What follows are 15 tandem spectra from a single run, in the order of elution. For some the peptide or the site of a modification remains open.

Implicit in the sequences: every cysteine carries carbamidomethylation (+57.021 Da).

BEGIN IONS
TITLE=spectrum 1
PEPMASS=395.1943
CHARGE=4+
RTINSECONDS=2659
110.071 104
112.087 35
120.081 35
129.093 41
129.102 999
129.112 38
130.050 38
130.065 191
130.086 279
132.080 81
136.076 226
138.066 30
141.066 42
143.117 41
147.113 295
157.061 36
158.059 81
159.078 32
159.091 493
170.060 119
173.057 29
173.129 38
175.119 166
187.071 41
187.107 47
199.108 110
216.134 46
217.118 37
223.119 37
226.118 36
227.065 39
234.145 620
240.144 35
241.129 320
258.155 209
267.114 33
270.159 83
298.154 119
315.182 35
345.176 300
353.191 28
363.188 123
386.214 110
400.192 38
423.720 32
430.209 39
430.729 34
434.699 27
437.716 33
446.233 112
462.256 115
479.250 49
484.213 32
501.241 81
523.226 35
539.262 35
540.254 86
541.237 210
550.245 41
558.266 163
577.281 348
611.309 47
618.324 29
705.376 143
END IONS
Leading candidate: none found

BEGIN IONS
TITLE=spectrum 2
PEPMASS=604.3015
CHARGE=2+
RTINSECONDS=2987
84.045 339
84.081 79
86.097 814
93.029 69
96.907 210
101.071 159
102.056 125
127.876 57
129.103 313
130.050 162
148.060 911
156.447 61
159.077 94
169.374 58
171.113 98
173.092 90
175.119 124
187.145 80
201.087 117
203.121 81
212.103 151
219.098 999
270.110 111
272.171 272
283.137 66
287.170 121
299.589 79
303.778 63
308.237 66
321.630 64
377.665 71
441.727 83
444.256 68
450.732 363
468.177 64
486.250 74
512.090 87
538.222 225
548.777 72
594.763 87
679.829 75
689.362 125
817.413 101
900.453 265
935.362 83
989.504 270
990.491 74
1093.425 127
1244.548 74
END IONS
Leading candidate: KGTPYAAQTAAE (prob. 0.90)
Chemical formula: C52H82N14O19; Precursor mass error: +0.3 ppm; Share of listed intensity explained: 52%; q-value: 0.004
Assignments: 148.060 is y1, 219.098 is y2, 287.170 is b3, 689.362 is b7, 817.413 is b8, 989.504 is b10, 130.050 is y1-H2O, 201.087 is y2-H2O, 900.453 is b9-H2O, 450.732 is b9-H2O 2+, 486.250 is b10-H2O 2+, 159.077 is internal-GT, 173.092 is internal-TA, 84.045 is Imm-E-H2O, 84.081 is Imm-K-NH3, 101.071 is Imm-Q, 102.056 is Imm-E

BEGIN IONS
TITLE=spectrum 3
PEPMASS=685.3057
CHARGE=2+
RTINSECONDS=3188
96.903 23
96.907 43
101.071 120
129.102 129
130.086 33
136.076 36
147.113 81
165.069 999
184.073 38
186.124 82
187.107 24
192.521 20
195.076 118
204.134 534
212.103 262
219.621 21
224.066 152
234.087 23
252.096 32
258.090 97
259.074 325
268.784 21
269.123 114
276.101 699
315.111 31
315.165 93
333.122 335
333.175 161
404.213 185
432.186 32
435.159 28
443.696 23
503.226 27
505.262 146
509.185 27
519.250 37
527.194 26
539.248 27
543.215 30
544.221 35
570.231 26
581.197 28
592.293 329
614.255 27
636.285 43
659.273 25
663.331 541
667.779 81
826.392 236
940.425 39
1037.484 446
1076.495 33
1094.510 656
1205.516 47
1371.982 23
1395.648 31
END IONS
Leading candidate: M(ox)QGPNYASTAEGK (prob. 0.99)
Chemical formula: C56H88N16O22S; Precursor mass error: -0.8 ppm; Share of listed intensity explained: 75%; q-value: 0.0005
Assignments: 147.113 is y1, 204.134 is y2, 333.175 is y3, 404.213 is y4, 505.262 is y5, 592.293 is y6, 663.331 is y7, 826.392 is y8, 1037.484 is y10, 519.250 is y10 2+, 1094.510 is y11, 276.101 is b2, 333.122 is b3, 544.221 is b5, 129.102 is y1-H2O, 130.086 is y1-NH3, 186.124 is y2-H2O, 187.107 is y2-NH3, 315.165 is y3-H2O, 1076.495 is y11-H2O, 539.248 is y11-NH3 2+, 212.103 is b2-CH4SO, 258.090 is b2-H2O, 259.074 is b2-NH3, 269.123 is b3-CH4SO, 315.111 is b3-H2O, 527.194 is b5-NH3, 432.186 is internal-GPNY, 101.071 is Imm-Q, 136.076 is Imm-Y

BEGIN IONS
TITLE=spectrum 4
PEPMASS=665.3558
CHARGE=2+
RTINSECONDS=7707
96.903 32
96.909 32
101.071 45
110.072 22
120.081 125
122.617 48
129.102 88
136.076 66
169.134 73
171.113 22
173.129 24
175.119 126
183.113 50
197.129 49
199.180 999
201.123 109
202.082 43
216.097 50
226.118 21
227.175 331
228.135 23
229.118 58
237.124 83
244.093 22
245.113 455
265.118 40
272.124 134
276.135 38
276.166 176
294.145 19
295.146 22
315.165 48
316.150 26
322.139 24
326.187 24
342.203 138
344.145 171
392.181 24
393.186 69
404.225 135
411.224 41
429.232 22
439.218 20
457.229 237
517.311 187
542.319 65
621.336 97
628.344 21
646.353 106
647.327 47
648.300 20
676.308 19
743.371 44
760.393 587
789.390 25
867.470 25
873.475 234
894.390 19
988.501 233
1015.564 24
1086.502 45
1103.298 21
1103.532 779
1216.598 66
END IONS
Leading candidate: LLDDINQ(deam)LQTR (prob. 0.95) / LLDDIN(deam)QLQTR (prob. 0.05)
The site of the modification is ambiguous.
Chemical formula: C56H96N16O21; Precursor mass error: +2.6 ppm; Share of listed intensity explained: 70%; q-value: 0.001
Assignments (first sequence): 175.119 is y1, 276.166 is y2, 404.225 is y3, 517.311 is y4, 646.353 is y5, 760.393 is y6, 873.475 is y7, 988.501 is y8, 1103.532 is y9, 227.175 is b2, 342.203 is b3, 457.229 is b4, 628.344 is y5-H2O, 315.165 is y5-NH3 2+, 743.371 is y6-NH3, 1086.502 is y9-NH3, 439.218 is b4-H2O, 199.180 is a2, 429.232 is a4, 201.123 is internal-LD-CO, 216.097 is internal-NQ(deam)-CO, 228.135 is internal-IN, 229.118 is internal-LD, 244.093 is internal-NQ(deam), 344.145 is internal-LDD, 101.071 is Imm-Q

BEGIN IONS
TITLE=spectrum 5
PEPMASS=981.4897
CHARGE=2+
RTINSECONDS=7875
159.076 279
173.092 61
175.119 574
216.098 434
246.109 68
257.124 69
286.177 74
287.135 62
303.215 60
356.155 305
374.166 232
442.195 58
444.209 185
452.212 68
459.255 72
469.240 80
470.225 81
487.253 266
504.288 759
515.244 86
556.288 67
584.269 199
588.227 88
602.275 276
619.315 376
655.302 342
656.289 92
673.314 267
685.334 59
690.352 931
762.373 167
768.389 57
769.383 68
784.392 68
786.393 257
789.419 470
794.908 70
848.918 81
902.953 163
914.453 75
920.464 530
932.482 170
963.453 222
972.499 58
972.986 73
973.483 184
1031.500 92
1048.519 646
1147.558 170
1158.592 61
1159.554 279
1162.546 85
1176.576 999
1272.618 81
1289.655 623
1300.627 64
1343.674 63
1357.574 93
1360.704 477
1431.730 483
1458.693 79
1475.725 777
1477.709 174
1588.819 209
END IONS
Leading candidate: SASQLDALQQMVADSNKR (prob. 0.99)
Chemical formula: C79H136N26O30S; Precursor mass error: +0.6 ppm; Share of listed intensity explained: 81%; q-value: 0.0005
Assignments: 175.119 is y1, 303.215 is y2, 504.288 is y4, 619.315 is y5, 690.352 is y6, 789.419 is y7, 920.464 is y8, 1048.519 is y9, 1176.576 is y10, 1289.655 is y11, 1360.704 is y12, 1475.725 is y13, 1588.819 is y14, 794.908 is y14 2+, 159.076 is b2, 246.109 is b3, 374.166 is b4, 487.253 is b5, 602.275 is b6, 673.314 is b7, 786.393 is b8, 914.453 is b9, 1272.618 is b12, 1343.674 is b13, 1458.693 is b14, 1031.500 is y9-NH3, 1159.554 is y10-NH3, 356.155 is b4-H2O, 469.240 is b5-H2O, 470.225 is b5-NH3, 584.269 is b6-H2O, 655.302 is b7-H2O, 656.289 is b7-NH3, 768.389 is b8-H2O, 769.383 is b8-NH3, 459.255 is a5, 972.499 is parent-H2O 2+, 972.986 is parent-NH3 2+, 216.098 is internal-SQ, 257.124 is internal-QQ, 287.135 is internal-ASQ, 444.209 is internal-SQLD

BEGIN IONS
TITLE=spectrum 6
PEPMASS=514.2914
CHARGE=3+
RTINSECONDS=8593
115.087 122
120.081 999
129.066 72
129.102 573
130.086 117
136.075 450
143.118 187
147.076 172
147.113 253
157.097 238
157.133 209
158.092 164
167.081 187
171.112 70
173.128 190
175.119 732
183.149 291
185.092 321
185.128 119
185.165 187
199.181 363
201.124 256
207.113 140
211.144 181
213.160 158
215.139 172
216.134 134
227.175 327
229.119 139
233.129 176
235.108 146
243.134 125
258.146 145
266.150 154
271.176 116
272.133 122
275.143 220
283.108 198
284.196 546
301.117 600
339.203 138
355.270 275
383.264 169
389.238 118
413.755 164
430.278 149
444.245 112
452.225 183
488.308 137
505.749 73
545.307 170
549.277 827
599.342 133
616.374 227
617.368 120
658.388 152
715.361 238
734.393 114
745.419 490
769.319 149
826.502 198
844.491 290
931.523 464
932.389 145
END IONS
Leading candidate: SKLN(deam)GVDPLQVLEK (prob. 0.90)
Chemical formula: C68H117N17O23; Precursor mass error: +1.0 ppm; Share of listed intensity explained: 15%; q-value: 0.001
Assignments: 147.113 is y1, 389.238 is y3, 488.308 is y4, 826.502 is y7, 413.755 is y7 2+, 216.134 is b2, 444.245 is b4, 715.361 is b7, 129.102 is y1-H2O, 130.086 is y1-NH3, 258.146 is y2-H2O, 599.342 is y5-NH3

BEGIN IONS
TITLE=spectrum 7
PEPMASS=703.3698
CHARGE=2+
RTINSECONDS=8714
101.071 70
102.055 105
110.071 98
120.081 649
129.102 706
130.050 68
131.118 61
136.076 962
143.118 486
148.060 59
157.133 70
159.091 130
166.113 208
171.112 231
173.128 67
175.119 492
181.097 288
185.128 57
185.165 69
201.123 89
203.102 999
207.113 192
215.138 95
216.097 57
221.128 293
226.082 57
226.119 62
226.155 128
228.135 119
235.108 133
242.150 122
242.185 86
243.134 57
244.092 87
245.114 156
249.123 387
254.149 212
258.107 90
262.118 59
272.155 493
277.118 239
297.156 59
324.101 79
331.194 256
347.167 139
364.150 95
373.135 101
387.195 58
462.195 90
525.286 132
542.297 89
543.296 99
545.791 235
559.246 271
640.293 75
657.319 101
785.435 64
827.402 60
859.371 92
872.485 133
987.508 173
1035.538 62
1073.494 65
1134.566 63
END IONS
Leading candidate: GLTFDSGGLNLKPS (prob. 0.90)
Chemical formula: C62H100N16O21; Precursor mass error: +0.1 ppm; Share of listed intensity explained: 29%; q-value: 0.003
Assignments: 203.102 is y2, 331.194 is y3, 872.485 is y9, 987.508 is y10, 1134.566 is y11, 171.112 is b2, 254.149 is b3-H2O, 143.118 is a2, 228.135 is internal-GGL, 364.150 is internal-TFD, 120.081 is Imm-F

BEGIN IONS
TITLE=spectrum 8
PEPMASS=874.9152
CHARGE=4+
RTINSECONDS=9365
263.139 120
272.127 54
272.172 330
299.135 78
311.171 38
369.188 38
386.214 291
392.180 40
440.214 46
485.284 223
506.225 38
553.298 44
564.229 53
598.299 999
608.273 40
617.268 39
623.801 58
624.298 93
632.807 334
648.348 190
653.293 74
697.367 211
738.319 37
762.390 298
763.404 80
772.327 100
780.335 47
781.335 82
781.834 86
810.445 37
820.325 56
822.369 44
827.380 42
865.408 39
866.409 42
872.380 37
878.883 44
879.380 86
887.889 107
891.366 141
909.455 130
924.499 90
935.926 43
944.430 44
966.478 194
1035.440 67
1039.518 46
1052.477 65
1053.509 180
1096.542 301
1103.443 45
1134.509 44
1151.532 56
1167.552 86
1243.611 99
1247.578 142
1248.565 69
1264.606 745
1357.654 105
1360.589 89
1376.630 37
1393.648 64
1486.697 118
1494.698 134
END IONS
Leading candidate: AAEYM(ox)THAPN(deam)GSINSVGGIITEPNSGFNYVNPR with an M+2 precursor (prob. 0.90)
Chemical formula: C151H228N42O52S; Share of listed intensity explained: 62%
Assignments: 272.172 is y2, 386.214 is y3, 485.284 is y4, 648.348 is y5, 762.390 is y6, 909.455 is y7, 966.478 is y8, 1053.509 is y9, 1167.552 is y10, 1264.606 is y11, 632.807 is y11 2+, 1393.648 is y12, 1494.698 is y13, 272.127 is b3, 820.325 is b7, 891.366 is b8, 1103.443 is b10, 1360.589 is b13, 781.335 is b15 2+, 887.889 is b18 2+, 944.430 is b19 2+, 369.188 is y3-NH3, 1247.578 is y11-NH3, 623.801 is y11-H2O 2+, 624.298 is y11-NH3 2+, 1376.630 is y12-NH3, 772.327 is b15-H2O 2+, 878.883 is b18-H2O 2+, 879.380 is b18-NH3 2+, 935.926 is b19-NH3 2+, 263.139 is internal-YV, 299.135 is internal-PNS, 311.171 is internal-VNP, 617.268 is internal-PNSGFN, 781.834 is b15 2+ iso1

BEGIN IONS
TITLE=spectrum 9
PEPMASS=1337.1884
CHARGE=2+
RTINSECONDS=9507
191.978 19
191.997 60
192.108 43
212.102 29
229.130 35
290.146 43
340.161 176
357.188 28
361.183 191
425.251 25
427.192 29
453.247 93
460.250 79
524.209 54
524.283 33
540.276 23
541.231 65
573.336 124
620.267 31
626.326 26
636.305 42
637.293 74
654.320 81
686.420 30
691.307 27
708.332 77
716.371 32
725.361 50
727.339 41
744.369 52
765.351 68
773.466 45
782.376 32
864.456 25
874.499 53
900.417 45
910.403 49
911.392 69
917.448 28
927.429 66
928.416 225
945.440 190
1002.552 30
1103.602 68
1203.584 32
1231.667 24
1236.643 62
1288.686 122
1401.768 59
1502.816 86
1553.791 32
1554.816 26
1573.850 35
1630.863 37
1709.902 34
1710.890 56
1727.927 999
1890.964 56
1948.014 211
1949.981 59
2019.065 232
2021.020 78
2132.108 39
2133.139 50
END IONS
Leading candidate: NSPNQIAGYPGATLGQTQTSILVADR with an M+1 precursor (prob. 0.99)
Chemical formula: C114H186N34O40; Share of listed intensity explained: 80%; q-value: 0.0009
Assignments: 290.146 is y2, 361.183 is y3, 460.250 is y4, 573.336 is y5, 686.420 is y6, 874.499 is y8, 1002.552 is y9, 1103.602 is y10, 1231.667 is y11, 1288.686 is y12, 1401.768 is y13, 1502.816 is y14, 1573.850 is y15, 1630.863 is y16, 1727.927 is y17, 864.456 is y17 2+, 1948.014 is y19, 2019.065 is y20, 2132.108 is y21, 541.231 is b5, 654.320 is b6, 725.361 is b7, 782.376 is b8, 945.440 is b9, 1709.902 is y17-H2O, 1710.890 is y17-NH3, 524.209 is b5-NH3, 636.305 is b6-H2O, 637.293 is b6-NH3, 708.332 is b7-NH3, 765.351 is b8-NH3, 927.429 is b9-H2O, 928.416 is b9-NH3, 626.326 is a6, 917.448 is a9, 212.102 is internal-PN, 340.161 is internal-PNQ, 427.192 is internal-SPNQ, 453.247 is internal-PNQI, 524.283 is internal-PNQIA

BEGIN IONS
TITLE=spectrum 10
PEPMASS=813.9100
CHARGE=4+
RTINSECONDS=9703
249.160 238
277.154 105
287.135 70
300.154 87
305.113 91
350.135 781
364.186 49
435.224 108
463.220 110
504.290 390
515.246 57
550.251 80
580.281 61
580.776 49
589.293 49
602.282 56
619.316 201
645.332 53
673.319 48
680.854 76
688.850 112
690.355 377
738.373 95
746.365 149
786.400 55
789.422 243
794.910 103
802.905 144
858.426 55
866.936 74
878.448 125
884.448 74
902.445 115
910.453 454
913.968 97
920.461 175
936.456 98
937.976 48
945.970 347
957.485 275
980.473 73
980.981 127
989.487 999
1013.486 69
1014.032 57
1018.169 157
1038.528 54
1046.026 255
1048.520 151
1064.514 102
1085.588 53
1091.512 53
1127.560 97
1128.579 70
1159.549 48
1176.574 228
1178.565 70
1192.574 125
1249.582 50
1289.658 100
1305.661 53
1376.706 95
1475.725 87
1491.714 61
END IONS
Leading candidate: VVSQADARGEYLSASQLDALQQMVADSNKR with an M+2 precursor (prob. 0.99)
Chemical formula: C135H224N42O49S; Share of listed intensity explained: 52%; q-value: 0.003
Assignments: 504.290 is y4, 619.316 is y5, 690.355 is y6, 789.422 is y7, 920.461 is y8, 1048.520 is y9, 680.854 is y12 2+, 1475.725 is y13, 738.373 is y13 2+, 794.910 is y14 2+, 902.445 is y16 2+, 937.976 is y17 2+, 1018.169 is y28 3+, 884.448 is b9, 1013.486 is b10, 1176.574 is b11, 1289.658 is b12, 645.332 is b12 2+, 1376.706 is b13, 688.850 is b13 2+, 945.970 is b18 2+, 602.282 is y5-NH3, 673.319 is y6-NH3, 786.400 is y14-NH3 2+, 1159.549 is b11-NH3, 580.281 is b11-NH3 2+, 287.135 is internal-SQA, 300.154 is internal-LDA, 350.135 is internal-GEY, 364.186 is internal-YLS, 435.224 is internal-YLSA, 463.220 is internal-GEYL

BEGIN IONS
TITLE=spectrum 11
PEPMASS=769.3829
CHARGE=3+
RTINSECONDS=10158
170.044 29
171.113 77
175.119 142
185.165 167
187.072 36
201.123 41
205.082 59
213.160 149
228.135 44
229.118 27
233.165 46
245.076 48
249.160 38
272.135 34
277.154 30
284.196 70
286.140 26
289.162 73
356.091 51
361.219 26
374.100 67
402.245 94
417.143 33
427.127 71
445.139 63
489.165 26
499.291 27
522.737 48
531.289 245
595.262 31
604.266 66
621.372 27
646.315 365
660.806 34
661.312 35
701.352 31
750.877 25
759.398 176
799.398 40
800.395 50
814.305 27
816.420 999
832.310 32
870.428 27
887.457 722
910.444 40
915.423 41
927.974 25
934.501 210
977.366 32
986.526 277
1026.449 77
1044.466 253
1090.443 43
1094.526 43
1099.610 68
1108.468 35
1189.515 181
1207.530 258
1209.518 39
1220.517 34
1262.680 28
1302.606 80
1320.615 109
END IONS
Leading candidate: LVAGGTGPM(ox)DEYLVAGIDEINR (prob. 0.99)
Chemical formula: C99H160N26O35S; Precursor mass error: +0.4 ppm; Share of listed intensity explained: 80%; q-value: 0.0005
Assignments: 175.119 is y1, 289.162 is y2, 402.245 is y3, 531.289 is y4, 646.315 is y5, 759.398 is y6, 816.420 is y7, 887.457 is y8, 986.526 is y9, 1099.610 is y10, 1262.680 is y11, 213.160 is b2, 284.196 is b3, 499.291 is b6, 800.395 is b9, 915.423 is b10, 1044.466 is b11, 1207.530 is b12, 1320.615 is b13, 272.135 is y2-NH3, 799.398 is y7-NH3, 870.428 is y8-NH3, 1026.449 is b11-H2O, 1189.515 is b12-H2O, 1302.606 is b13-H2O, 185.165 is a2, 171.113 is internal-VA, 201.123 is internal-ID-CO, 228.135 is internal-IN, 229.118 is internal-ID, 245.076 is internal-DE, 249.160 is internal-YL-CO, 277.154 is internal-YL, 286.140 is internal-GID, 417.143 is internal-GPM(ox)D, 489.165 is internal-PM(ox)DE

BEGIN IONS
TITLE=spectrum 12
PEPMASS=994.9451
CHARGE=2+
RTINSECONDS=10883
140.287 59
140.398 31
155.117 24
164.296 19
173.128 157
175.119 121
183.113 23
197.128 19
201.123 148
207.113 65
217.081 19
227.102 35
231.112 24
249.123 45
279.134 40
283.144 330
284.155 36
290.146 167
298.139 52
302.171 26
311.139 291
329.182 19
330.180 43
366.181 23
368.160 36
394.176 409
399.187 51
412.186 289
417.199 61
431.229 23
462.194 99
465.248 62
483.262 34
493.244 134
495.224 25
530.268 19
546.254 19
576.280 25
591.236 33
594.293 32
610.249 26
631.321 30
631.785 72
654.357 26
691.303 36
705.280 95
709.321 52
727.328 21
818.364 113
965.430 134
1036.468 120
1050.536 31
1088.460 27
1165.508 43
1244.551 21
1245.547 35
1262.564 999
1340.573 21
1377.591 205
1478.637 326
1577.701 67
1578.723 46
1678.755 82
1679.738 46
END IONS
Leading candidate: no peptide assigned

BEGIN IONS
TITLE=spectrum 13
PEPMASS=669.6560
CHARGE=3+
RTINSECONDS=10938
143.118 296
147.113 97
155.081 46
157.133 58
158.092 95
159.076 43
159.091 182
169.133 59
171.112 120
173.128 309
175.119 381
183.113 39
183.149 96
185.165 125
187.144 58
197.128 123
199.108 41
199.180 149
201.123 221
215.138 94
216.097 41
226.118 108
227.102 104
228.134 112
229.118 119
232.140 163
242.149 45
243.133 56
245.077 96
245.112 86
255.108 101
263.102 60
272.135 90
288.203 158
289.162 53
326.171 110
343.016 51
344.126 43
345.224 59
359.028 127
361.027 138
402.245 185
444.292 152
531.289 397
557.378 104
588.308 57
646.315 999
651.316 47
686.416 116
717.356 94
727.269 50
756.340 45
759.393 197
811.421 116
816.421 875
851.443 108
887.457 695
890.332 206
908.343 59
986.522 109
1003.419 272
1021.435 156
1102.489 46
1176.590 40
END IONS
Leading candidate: GGTGPMDEYLVAGIDEINR (prob. 0.99)
Chemical formula: C85H135N23O31S; Precursor mass error: +2.3 ppm; Share of listed intensity explained: 65%; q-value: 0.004
Assignments: 175.119 is y1, 289.162 is y2, 402.245 is y3, 531.289 is y4, 646.315 is y5, 759.393 is y6, 816.421 is y7, 887.457 is y8, 986.522 is y9, 216.097 is b3, 908.343 is b9, 1021.435 is b10, 158.092 is y1-NH3, 272.135 is y2-NH3, 255.108 is b4-H2O, 727.269 is b8-H2O, 890.332 is b9-H2O, 1003.419 is b10-H2O, 1102.489 is b11-H2O, 143.118 is internal-VA-CO, 155.081 is internal-GP, 159.076 is internal-GT, 171.112 is internal-VA, 201.123 is internal-ID-CO, 215.138 is internal-EI-CO, 228.134 is internal-IN, 229.118 is internal-ID, 242.149 is internal-AGI, 243.133 is internal-EI, 245.077 is internal-DE, 344.126 is internal-PMD

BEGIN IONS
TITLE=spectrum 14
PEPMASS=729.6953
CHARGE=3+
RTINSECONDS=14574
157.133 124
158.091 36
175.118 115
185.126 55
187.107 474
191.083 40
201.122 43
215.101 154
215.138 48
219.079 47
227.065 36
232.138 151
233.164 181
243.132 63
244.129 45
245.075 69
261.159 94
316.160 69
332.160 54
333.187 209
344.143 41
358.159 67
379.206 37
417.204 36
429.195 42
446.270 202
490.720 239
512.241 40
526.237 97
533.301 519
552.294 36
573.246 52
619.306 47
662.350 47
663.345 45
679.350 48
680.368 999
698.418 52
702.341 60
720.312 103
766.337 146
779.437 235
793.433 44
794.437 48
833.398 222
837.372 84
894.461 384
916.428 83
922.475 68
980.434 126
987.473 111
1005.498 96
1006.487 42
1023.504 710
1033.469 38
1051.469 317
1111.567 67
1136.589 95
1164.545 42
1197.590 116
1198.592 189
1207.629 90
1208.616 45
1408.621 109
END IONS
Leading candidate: none found

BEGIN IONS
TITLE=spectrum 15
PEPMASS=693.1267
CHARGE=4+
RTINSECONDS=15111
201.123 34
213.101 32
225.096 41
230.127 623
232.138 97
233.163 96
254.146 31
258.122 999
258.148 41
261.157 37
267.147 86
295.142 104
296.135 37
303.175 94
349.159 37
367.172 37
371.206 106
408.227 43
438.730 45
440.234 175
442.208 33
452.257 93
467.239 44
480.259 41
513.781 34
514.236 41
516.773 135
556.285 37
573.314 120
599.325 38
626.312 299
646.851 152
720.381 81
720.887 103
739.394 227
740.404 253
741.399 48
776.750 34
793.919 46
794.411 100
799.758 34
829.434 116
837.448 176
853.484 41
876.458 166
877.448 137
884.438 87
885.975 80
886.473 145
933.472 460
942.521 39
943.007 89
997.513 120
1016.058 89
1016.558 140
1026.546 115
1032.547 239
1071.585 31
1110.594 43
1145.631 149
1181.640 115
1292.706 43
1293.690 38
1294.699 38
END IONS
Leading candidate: AWLAASHFILAFFFLVGHLWHAGR with an M+2 precursor (prob. 0.99)
Chemical formula: C139H191N35O26; Share of listed intensity explained: 88%; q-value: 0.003
Assignments: 232.138 is y2, 303.175 is y3, 440.234 is y4, 626.312 is y5, 739.394 is y6, 876.458 is y7, 438.730 is y7 2+, 933.472 is y8, 467.239 is y8 2+, 1032.547 is y9, 516.773 is y9 2+, 1145.631 is y10, 573.314 is y10 2+, 1292.706 is y11, 646.851 is y11 2+, 720.381 is y12 2+, 793.919 is y13 2+, 829.434 is y14 2+, 885.975 is y15 2+, 942.521 is y16 2+, 1016.058 is y17 2+, 799.758 is y21 3+, 837.448 is y22 3+, 258.122 is b2, 371.206 is b3, 884.438 is b8, 997.513 is b9, 1110.594 is b10, 1181.640 is b11, 1071.585 is b19 2+, 776.750 is b20 3+, 877.448 is y15-NH3 2+, 230.127 is a2, 225.096 is internal-SH, 233.163 is internal-FI-CO, 261.157 is internal-FI, 267.147 is internal-FF-CO, 295.142 is internal-FF, 296.135 is internal-ASH, 367.172 is internal-AASH, 408.227 is internal-FFL, 442.208 is internal-FFF, 720.887 is y12 2+ iso1, 740.404 is y6 iso1, 886.473 is y15 2+ iso1, 1016.558 is y17 2+ iso1

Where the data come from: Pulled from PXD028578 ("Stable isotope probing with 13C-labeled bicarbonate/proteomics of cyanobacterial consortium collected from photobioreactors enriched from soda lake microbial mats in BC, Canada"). The sample was sourced from Phormidium sp. OSCR. Sample details: material: cell pellet; treatment: 13C-bicarbonate (2% 13C); setting: stirred photobioreactor, 16:8 h light:dark. Proteins were digested with trypsin. Spectra from Q Exactive, fragmentation method HCD.